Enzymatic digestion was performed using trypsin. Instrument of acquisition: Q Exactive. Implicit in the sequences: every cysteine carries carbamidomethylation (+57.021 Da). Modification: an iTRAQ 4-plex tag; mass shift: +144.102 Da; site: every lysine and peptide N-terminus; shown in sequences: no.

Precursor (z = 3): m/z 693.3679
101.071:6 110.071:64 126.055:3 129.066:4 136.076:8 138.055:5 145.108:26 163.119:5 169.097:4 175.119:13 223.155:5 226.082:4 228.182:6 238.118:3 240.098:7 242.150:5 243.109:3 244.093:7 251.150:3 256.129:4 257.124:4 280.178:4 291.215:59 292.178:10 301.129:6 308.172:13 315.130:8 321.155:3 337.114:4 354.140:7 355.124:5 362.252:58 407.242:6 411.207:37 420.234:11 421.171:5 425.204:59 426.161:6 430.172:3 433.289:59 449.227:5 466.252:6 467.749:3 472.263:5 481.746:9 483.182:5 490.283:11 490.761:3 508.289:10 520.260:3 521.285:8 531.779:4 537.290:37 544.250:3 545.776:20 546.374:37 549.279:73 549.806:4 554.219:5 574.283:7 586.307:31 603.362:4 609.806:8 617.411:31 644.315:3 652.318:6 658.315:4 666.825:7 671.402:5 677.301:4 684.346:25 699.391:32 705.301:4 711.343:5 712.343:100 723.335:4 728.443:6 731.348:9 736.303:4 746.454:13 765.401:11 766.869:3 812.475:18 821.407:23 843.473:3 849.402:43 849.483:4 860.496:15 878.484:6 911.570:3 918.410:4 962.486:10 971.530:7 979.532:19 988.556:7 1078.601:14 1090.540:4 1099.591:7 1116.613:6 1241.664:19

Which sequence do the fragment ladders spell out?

The precursor's neutral mass is 2077.082 Da, given m/z 693.3679 and charge 3+.

We read the y series from the C-terminus, starting from water plus a proton (19.018):
y1 291.215: +272.197 = K(+144.10)
y2 362.252: +71.037 = A
y3 433.289: +71.037 = A
y4 546.374: +113.085 = L/I
y5 617.411: +71.037 = A
y6 746.454: +129.043 = E
y7 860.496: +114.042 = N
y8 988.556: +128.060 = Q
y9 1116.613: +128.057 = Q
Last y -> MH+ (whole peptide): 961.48 = unidentified residues

b fragments, read from the N-terminus, starting with one proton (1.007):
b1 292.178: +291.171 = F with the terminal +144.10
b2 420.234: +128.056 = Q
b3 549.279: +129.045 = E
b4 712.343: +163.064 = Y
b5 849.402: +137.059 = H
b6 962.486: +113.084 = L/I
b7 1090.540: +128.054 = Q

The spectrum is assigned to FQEYHIQQNEALAAK, calculated mass 2077.084 Da. Caveat: nothing in these steps tells L from I.

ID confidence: almost certain
Interpreted peaks: imm Q = 101.071, imm H = 110.071, imm Y = 136.076, intact tag = 145.108, HI-CO internal = 223.155, NE-H2O internal = 226.082, IQ internal = 242.150, QN internal = 243.109, NE internal = 244.093, HI internal = 251.150, QQ internal = 257.124, y1 = 291.215, b1 = 292.178, YH internal = 301.129, NEA internal = 315.130, y2 = 362.252, b2 = 420.234, QEY internal = 421.171, b5++ = 425.204, EYH internal = 430.172, y3 = 433.289, b6++ = 481.746, a3 = 521.285, b7++ = 545.776, y4 = 546.374, b3 = 549.279, y9-H2O++ = 549.806, b8++ = 609.806, y5 = 617.411, b9-NH3++ = 658.315, b9++ = 666.825, a4 = 684.346, b4 = 712.343, y6-H2O = 728.443, b10++ = 731.348, y6 = 746.454, b11++ = 766.869, a5 = 821.407, y7-NH3 = 843.473, b5 = 849.402, y7 = 860.496, b6 = 962.486, y8-NH3 = 971.530, y8 = 988.556, b7 = 1090.540, y9-NH3 = 1099.591, y9 = 1116.613